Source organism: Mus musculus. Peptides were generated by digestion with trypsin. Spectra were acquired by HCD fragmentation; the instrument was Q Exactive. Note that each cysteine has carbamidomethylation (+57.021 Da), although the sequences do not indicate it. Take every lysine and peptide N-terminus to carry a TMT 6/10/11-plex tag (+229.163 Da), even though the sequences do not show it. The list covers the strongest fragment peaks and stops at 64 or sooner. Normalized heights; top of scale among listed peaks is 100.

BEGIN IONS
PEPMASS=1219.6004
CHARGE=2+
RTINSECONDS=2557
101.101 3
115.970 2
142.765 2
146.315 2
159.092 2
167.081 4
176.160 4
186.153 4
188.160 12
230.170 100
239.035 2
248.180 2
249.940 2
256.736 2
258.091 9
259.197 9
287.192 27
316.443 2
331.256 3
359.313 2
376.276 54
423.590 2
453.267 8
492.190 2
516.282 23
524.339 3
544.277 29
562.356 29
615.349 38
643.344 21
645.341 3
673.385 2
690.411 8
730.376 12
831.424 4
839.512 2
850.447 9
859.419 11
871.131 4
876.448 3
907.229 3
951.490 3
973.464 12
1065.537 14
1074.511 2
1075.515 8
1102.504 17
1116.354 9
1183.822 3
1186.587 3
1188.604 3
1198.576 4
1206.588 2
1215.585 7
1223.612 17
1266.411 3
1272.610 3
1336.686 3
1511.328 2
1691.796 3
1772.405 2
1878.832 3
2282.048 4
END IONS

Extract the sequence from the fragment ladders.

The precursor is at m/z 1219.6004, its charge is 2+, and its neutral mass is 2437.186 Da.

y ladder, starting at 19.018 for water plus a proton, read from the C-terminus:
y1 376.276: +357.258 = K(+229.16)
y2 562.356: +186.080 = W
y3 690.411: +128.055 = Q
y4 850.447: +160.036 = C(+57.02)
y5 951.490: +101.043 = T
y 1065.537: +114.047 = perhaps N, or G + G
y 1223.612: +158.075 = tentatively A + S, or G + T, order unknown
y 1336.686: +113.074 = L/I
Interval from the last y ion to the full peptide (MH+): 1101.51 = a gap that this step does not resolve

The b-ion series, read from the N-terminus, with a start of 1.007 (one proton):
b1 287.192: +286.185 = G with the terminal +229.16
b3 544.277: +257.085 = tentatively C(+57.02) + P, or E + Q, order unknown
b4 643.344: +99.067 = V
b5 730.376: +87.032 = S
b6 859.419: +129.043 = E
b7 973.464: +114.045 = N
b8 1102.504: +129.040 = E
b9 1215.585: +113.081 = L/I
b10 1272.610: +57.025 = G

The complement of y 1065.537 lies 101.05 from b 1272.610: T

Sequence with mass gaps: G[257.085]VSENELGT[114.047]TCQWK. I and L are not distinguished.

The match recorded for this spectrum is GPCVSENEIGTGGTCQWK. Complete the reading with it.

257.085 = PC[+57.0215] (calculated 257.083)
114.047 = GG (calculated 114.043)
Total: 2437.177 Da calculated, 2437.186 Da from the precursor.

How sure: 0.99
Identified fragments:
| m/z | ion |
|---|---|
| 376.28 | y1 |
| 562.36 | y2 |
| 690.41 | y3 |
| 850.45 | y4 |
| 951.49 | y5 |
| 1065.54 | y7 |
| 1223.61 | y9 |
| 1336.69 | y10 |
| 287.19 | b1 |
| 544.28 | b3 |
| 643.34 | b4 |
| 730.38 | b5 |
| 859.42 | b6 |
| 973.46 | b7 |
| 1102.50 | b8 |
| 1215.59 | b9 |
| 1272.61 | b10 |
| 673.39 | y3-NH3 |
| 1206.59 | y9-NH3 |
| 1691.80 | y13-NH3 |
| 259.20 | a1 |
| 516.28 | a3 |
| 615.35 | a4 |
| 831.42 | a6 |
| 1074.51 | a8 |
| 258.09 | internal-PC |
| 159.09 | imm W |
| 230.17 | intact tag |